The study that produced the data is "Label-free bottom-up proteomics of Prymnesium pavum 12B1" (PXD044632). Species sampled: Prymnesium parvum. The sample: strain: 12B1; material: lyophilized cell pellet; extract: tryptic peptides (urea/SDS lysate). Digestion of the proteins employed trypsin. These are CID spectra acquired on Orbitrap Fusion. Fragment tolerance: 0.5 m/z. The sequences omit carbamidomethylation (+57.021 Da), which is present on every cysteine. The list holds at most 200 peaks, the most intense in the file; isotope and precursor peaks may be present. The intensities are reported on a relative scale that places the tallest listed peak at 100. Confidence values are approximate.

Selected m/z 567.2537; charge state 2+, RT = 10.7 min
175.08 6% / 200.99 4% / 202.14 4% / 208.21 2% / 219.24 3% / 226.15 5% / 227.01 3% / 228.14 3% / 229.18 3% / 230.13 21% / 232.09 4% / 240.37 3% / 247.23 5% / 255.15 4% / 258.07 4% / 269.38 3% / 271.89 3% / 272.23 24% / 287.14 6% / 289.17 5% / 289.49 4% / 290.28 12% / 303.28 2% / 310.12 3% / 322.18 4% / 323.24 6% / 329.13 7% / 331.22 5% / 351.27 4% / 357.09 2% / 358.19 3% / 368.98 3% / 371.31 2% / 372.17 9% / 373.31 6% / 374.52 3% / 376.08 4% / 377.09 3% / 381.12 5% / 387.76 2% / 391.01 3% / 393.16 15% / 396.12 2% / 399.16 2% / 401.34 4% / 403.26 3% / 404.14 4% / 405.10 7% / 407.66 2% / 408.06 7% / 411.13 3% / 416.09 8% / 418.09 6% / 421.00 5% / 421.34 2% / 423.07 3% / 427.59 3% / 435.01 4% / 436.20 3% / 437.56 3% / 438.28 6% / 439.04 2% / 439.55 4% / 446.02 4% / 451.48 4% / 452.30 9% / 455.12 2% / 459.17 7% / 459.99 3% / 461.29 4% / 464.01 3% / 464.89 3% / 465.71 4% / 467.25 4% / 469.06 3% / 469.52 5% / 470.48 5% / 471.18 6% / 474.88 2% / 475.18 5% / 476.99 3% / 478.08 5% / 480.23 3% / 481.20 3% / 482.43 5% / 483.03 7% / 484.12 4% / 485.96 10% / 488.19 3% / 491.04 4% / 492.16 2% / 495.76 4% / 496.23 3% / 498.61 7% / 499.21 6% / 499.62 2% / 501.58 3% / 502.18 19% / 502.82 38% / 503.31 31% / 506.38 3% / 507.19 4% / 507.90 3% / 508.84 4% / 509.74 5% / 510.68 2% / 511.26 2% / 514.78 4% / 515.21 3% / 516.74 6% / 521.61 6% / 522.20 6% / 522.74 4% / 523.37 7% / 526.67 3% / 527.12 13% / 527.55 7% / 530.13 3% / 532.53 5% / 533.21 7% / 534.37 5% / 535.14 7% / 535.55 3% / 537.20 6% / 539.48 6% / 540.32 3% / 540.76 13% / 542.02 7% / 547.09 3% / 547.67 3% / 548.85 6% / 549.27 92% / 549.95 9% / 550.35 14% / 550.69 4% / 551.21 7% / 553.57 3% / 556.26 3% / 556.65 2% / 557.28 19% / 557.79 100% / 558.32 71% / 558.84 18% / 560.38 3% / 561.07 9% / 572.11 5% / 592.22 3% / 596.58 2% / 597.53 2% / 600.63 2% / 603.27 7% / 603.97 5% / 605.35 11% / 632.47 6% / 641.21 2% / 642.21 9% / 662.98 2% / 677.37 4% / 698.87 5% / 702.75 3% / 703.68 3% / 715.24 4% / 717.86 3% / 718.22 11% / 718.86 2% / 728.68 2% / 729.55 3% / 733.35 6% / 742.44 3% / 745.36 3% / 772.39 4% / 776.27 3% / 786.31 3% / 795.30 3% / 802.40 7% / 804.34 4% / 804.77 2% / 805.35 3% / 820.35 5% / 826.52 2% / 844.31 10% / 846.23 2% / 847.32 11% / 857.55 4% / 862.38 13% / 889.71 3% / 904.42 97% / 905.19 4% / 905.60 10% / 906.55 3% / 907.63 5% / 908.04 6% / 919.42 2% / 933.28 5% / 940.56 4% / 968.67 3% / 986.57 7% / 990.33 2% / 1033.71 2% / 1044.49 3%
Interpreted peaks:
557.79 parent-H2O++
904.42 y8
272.23 y2
230.13 b2
502.18 y4
862.38 b8
718.22 y6
847.32 y7
844.31 b8-H2O
416.09 b4
287.14 b3
733.35 b7
399.16 b4-NH3
Best hit: TQGEDTTEPR (confidence 99%)
Mods: none
Chemical formula: C44H72N14O21
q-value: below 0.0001
From protein: Cilia- and flagella-associated protein 251 (AB1Y20_009940, A0AB34K5Z7)
Organism: Prymnesium parvum
Residues the ladder does not order: T1-Q2, D5-T6, P9-R10